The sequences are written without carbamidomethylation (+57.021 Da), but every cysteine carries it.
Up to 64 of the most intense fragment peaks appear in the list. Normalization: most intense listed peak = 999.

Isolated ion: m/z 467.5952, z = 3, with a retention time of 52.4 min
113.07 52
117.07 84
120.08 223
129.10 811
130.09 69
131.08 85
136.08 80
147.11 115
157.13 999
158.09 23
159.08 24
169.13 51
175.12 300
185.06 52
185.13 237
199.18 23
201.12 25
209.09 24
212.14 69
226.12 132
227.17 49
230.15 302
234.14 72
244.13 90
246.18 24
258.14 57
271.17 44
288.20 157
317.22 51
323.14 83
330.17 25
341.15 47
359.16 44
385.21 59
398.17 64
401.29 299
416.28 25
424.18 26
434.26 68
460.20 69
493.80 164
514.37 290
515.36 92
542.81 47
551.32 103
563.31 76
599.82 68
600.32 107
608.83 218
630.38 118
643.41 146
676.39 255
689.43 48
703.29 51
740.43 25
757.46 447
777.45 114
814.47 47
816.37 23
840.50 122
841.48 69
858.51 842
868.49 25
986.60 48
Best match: ALDDKTNELLLR - very strong
Mods: none
Calculated monoisotopic mass: 1399.7671 Da
Precursor error: -2.4 ppm
Share of listed intensity explained: 62%
Backbone bonds with an ion: 10 of 11
Protein match: Tellurite associated resistance protein (CD630_16390, Q186J3)
Taxon: Clostridioides difficile
Observed mass: 1399.764 Da
Order not shown by the fragments: A1-L2
Peak assignments: 175.12 y1; 288.20 y2; 401.29 y3; 514.37 y4; 643.41 y5; 757.46 y6; 858.51 y7; 986.60 y8; 493.80 y8++; 551.32 y9++; 608.83 y10++; 185.13 b2; 158.09 y1-NH3; 271.17 y2-NH3; 740.43 y6-NH3; 840.50 y7-H2O; 841.48 y7-NH3; 542.81 y9-NH3++; 599.82 y10-H2O++; 600.32 y10-NH3++; 157.13 a2; 199.18 LL-CO internal; 212.14 KT-H2O internal; 227.17 LL internal; 230.15 KT internal; 244.13 DK internal; 359.16 DDK internal; 460.20 DDKT internal
Probably co-isolated: GTFDVVAVK (2+, m/z 468.26): 147.11 y1; 159.08 b2; 246.18 y2; 317.22 y3; 416.28 y4; 630.38 y6; 777.45 y7

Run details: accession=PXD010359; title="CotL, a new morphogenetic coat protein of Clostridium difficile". Sample species: Clostridioides difficile 630. Experimental condition: strain: 630; material: spores; extract: total spore proteins, urea 8 M. Enzymatic digestion was performed using trypsin. Which instrument and fragmentation? Q Exactive HF and HCD.